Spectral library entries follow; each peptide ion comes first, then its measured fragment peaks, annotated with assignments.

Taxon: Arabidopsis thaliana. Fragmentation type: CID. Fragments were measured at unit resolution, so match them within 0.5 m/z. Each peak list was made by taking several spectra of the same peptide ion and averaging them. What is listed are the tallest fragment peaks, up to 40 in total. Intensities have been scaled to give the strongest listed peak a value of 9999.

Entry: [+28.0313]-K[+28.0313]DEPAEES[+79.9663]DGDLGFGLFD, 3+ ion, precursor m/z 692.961
226.17, 731;
281.16, 899 <y2>;
309.18, 854;
431.53, 914;
509.39, 796 <b4-NH3>;
511.87, 683 <b8++>;
520.28, 685 <b9-H3PO4++>;
523.43, 782;
538.10, 833;
539.56, 641;
566.60, 790;
576.42, 975;
606.13, 1110 <b11-H3PO4++>;
607.25, 2641;
608.26, 796;
613.29, 650;
614.24, 1003;
616.43, 994;
621.71, 841;
648.93, 2973;
672.63, 710;
674.33, 6303;
675.30, 6210;
676.54, 2407;
679.79, 656;
683.27, 1794;
684.18, 828;
726.80, 875;
740.46, 945 <b13++>;
765.01, 668 <b14-H3PO4++>;
805.09, 720;
813.73, 1753 <b14++>;
842.32, 1531 <b15++>;
849.84, 858 <b16-H3PO4++>;
884.89, 674;
897.20, 655;
899.12, 9999 <b16++>;
963.58, 659 <b17-H2O++>;
972.47, 5078 <b17++>;
973.10, 1783
How sure: almost certain

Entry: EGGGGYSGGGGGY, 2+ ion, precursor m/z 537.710
182.12, 1097 <y1>;
239.18, 1456 <y2>;
281.12, 2452;
282.15, 981;
283.20, 1448 <b4-H2O>;
340.26, 1626 <b5-H2O>;
353.30, 977 <y4>;
385.79, 979;
410.23, 2355 <y5>;
467.23, 4333 <y6>;
473.28, 2507;
474.36, 923;
475.35, 1946;
478.42, 1054;
488.50, 2142;
489.34, 998;
493.35, 1265;
501.40, 942;
502.28, 1750;
503.24, 3464 <b6-H2O>;
504.18, 2127;
505.38, 2798;
506.56, 1030;
510.66, 1171;
554.28, 9999 <y7>;
555.24, 983 <y7 13C>;
590.31, 1846 <b7-H2O>;
608.22, 2822 <b7>;
647.34, 1092 <b8-H2O>;
665.41, 1605 <b8>;
722.57, 914;
779.35, 1396 <b10>;
836.43, 1698 <b11>;
857.48, 1450;
875.45, 1691 <b12-H2O>;
893.47, 3955 <b12>;
894.48, 877 <b12 13C>;
1035.45, 2275;
1036.52, 2712;
1037.56, 3344
How sure: almost certain